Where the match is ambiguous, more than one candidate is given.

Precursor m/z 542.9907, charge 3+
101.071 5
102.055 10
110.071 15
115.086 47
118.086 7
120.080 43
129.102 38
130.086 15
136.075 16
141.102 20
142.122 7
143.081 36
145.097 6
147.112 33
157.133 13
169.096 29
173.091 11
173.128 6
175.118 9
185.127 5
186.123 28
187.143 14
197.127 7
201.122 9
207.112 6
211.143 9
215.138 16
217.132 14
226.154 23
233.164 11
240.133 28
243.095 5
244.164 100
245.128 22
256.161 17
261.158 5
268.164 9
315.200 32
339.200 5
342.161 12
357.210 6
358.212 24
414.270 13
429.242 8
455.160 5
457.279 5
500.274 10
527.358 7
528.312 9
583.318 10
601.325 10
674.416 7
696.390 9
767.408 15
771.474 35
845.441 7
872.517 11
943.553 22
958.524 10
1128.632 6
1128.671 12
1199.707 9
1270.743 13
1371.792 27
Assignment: AAITAAK[Carbamidomethyl]ATPFIVAPK (confidence 90%)
Chemical formula: C76H127N19O20
Mass error: -0.1 ppm
Residues whose order the peaks leave open: none
Peak identities: 244.164 y2 | 115.086 a2 | 120.080 Imm-F | 129.102 y1-H2O | 143.081 b2 | 771.474 y7 | 147.112 y1 | 315.200 y3 | 169.096 AP internal | 1371.792 y13 | 358.212 PFI internal | 226.154 y2-H2O | 943.553 y9 | 245.128 PF internal | 141.102 AP-CO internal | 256.161 b3 | 215.138 IT internal | 130.086 y1-NH3 | 217.132 PF-CO internal | 187.143 IT-CO internal | 414.270 y4 | 157.133 AI-CO internal | 1270.743 y12 | 1128.671 y10 | 872.517 y8 | 173.091 TA internal | 233.164 FI-CO internal | 1199.707 y11 | 528.312 PFIVA internal | 268.164 VAP internal | 429.242 TAAK[Carbamidomethyl] internal | 527.358 y5 | 197.127 IT-H2O internal | 674.416 y6 | 357.210 b4 | 145.097 TA-CO internal | 261.158 FI internal | 339.200 b4-H2O | 457.279 PFIV internal | 185.127 AI internal

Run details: Proteolysis: trypsin. These spectra were measured on Q Exactive. Fragment peaks have been charge-reduced to 1+ wherever their charge could be determined.